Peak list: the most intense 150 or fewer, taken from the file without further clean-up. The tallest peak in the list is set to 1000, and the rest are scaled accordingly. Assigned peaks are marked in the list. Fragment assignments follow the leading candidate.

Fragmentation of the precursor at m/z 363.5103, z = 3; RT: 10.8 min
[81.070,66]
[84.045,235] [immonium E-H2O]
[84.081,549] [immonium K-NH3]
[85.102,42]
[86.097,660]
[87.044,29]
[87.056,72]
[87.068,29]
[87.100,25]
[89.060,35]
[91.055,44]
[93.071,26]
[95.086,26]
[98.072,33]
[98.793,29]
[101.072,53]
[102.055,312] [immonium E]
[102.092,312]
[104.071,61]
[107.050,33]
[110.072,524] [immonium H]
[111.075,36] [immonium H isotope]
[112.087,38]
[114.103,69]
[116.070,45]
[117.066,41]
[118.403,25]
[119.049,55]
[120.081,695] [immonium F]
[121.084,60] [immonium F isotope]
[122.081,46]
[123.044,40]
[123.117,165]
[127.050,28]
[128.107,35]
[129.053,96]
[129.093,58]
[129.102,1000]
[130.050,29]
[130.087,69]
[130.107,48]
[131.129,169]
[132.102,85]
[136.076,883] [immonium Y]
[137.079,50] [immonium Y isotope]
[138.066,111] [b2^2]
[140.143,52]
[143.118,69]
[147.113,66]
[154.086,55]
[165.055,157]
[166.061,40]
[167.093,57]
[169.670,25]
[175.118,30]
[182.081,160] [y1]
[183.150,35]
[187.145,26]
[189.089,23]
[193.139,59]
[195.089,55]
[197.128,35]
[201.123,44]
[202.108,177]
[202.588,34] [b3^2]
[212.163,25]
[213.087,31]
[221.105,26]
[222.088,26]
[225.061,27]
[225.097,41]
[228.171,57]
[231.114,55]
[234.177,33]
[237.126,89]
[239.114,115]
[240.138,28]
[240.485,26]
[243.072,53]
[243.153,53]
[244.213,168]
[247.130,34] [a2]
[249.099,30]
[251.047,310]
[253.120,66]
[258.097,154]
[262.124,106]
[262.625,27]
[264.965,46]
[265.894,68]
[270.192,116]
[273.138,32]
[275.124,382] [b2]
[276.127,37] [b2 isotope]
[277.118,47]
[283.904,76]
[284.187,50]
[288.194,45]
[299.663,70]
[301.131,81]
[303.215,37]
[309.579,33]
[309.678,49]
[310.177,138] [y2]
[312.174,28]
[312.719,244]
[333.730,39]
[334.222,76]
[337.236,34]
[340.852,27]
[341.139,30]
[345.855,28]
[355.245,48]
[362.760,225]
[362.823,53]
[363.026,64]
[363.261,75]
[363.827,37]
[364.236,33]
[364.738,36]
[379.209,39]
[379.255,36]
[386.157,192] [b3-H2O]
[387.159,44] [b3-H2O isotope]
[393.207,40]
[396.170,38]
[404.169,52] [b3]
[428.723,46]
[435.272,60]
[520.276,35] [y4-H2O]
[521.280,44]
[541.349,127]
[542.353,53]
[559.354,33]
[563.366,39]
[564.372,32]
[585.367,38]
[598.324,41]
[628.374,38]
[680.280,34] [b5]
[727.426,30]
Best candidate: HHEFEVKY 0.95
PTMs: none; Precursor mass error: +0.3 ppm; Intensity explained: 34%; Bond coverage: 5 of 7; Protein's organism: Homo sapiens; Observed mass: 1087.509 Da

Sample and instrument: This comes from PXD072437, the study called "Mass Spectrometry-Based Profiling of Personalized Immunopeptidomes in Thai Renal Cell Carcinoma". The sample was sourced from Homo sapiens. Immunopeptidomes of renal cell carcinoma tumours from 13 patients were profiled to find tumour-specific HLA class I ligands and neoantigens. Patient exome sequencing gave personalised protein databases. Peptides were identified by database search and de novo sequencing, and each tumour's peptides were fractionated and run as a fraction series. Experimental condition: material: kidney tumour tissue; clinical group: renal cell carcinoma; extract: HLA class I immunopeptides (W6/32 immunoprecipitation); fraction: 1. The spectra come from peptides that were not subjected to protease digestion. The experiment used Q Exactive HF as its mass spectrometer.